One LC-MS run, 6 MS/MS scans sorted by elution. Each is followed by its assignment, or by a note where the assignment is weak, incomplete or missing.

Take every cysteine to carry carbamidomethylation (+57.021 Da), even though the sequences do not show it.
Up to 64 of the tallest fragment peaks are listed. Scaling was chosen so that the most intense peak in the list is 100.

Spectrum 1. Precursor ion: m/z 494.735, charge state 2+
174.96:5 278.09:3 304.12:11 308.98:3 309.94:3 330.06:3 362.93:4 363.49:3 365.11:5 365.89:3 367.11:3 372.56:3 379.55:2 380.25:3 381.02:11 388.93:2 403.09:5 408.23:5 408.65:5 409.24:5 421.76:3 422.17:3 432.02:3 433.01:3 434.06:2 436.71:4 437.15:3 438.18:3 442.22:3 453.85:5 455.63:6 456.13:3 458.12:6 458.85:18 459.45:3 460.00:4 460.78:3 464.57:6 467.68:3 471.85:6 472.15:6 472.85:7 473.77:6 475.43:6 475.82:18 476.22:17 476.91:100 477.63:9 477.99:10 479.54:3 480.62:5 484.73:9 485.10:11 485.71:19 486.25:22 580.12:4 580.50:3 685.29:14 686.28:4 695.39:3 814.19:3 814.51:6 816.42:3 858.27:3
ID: HRDFEER - possible
Peaks accounted for: 174.96: y1, 304.12: y2, 695.39: y5, 685.29: b5, 814.19: b6, 381.02: a3, 485.71: precursor-H2O(2+), 686.28: b5 13C

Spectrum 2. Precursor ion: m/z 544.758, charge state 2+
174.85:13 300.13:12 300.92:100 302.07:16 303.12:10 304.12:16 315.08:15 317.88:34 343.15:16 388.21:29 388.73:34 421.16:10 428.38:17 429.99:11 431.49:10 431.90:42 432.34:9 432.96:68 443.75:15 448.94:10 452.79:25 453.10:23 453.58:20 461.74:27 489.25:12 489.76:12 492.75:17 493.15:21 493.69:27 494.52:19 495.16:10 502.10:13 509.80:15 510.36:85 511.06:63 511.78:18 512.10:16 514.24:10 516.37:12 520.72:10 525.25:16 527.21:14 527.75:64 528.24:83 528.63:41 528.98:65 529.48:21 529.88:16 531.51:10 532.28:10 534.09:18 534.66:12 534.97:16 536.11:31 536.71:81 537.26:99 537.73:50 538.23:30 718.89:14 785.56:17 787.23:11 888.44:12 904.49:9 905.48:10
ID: no reliable match

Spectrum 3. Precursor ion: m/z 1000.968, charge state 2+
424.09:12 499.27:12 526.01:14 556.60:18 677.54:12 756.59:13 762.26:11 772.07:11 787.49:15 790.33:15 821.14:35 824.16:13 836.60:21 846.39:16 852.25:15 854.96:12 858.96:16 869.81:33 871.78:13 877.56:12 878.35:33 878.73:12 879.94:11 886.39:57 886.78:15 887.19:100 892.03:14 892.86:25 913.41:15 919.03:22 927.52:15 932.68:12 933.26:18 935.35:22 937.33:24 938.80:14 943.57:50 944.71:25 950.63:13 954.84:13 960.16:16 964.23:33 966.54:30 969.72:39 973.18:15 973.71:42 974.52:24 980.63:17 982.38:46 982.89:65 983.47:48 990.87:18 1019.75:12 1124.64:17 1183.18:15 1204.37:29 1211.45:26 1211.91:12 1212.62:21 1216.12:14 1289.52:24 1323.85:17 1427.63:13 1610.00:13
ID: no reliable match

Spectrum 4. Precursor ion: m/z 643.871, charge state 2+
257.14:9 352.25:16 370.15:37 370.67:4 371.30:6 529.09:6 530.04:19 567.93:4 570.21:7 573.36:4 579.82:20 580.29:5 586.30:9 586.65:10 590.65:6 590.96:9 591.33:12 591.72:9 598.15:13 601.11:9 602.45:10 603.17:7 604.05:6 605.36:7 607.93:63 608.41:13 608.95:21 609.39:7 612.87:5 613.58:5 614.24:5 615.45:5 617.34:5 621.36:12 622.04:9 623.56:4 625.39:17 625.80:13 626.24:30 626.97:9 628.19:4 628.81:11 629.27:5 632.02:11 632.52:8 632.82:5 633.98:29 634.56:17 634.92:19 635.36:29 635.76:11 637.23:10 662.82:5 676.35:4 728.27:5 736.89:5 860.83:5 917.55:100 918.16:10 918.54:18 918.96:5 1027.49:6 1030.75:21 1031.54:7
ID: AGKLPGDTTSVLK - probable
Peaks accounted for: 917.55: y9, 1030.75: y10, 579.82: y11(2+), 608.41: y12(2+), 257.14: b3, 370.15: b4, 1027.49: b11, 352.25: b4-H2O, 621.36: b7-H2O

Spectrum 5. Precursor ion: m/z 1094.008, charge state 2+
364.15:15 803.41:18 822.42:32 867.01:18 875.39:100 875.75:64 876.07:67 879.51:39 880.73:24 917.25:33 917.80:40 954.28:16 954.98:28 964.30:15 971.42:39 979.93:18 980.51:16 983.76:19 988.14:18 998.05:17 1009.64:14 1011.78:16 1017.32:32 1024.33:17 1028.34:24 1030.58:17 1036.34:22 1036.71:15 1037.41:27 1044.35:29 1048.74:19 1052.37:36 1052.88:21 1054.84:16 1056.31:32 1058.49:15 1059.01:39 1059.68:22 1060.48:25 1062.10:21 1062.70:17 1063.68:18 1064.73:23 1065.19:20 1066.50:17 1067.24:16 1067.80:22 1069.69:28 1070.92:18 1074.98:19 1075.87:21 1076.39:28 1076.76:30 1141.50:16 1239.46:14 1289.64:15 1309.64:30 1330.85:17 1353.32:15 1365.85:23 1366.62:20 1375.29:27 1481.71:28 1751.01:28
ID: no confident match

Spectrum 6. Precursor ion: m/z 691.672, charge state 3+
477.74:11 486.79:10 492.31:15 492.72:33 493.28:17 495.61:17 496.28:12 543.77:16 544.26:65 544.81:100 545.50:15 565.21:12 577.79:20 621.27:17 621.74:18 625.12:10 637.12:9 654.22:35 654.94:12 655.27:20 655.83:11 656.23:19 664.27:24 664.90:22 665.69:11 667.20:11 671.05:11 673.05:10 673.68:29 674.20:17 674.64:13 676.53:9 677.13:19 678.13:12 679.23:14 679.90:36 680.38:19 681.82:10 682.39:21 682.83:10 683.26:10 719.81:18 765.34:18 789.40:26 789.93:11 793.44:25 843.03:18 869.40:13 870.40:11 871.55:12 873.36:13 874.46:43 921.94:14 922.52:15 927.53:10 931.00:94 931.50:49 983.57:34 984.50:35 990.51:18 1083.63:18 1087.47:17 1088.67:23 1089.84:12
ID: unknown

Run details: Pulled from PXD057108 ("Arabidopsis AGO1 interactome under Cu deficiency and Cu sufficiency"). Biological source: Arabidopsis thaliana. The study searches for proteins interacting with ARGONAUTE 1 (AGO1) in Arabidopsis seedlings grown under copper deficiency or copper sufficiency. Twin-Strep-tagged AGO1 complexes from independent transgenic lines were affinity purified and identified by tandem MS, with a TST-GFP line as a control for nonspecific binding. Seedlings grown 12 days on Cu-sufficient or Cu-deficient plates; TST-AGO1 complexes purified on Strep-Tactin XT; short SDS-PAGE, in-gel trypsin digestion, C18 desalting; nanoLC C18 60 min gradient, Orbitrap Fusion positive DDA Top50 with CID ion-trap MS/MS. Sample details: strain: Col-0; material: seedlings; time: 12 days growth; extract: Strep-Tactin affinity purification of TST-AGO1 complexes. Proteolytic enzyme: trypsin. Precursors were fragmented using CID; instrument: Orbitrap Fusion. Expect fragment mass errors of up to 0.5 m/z.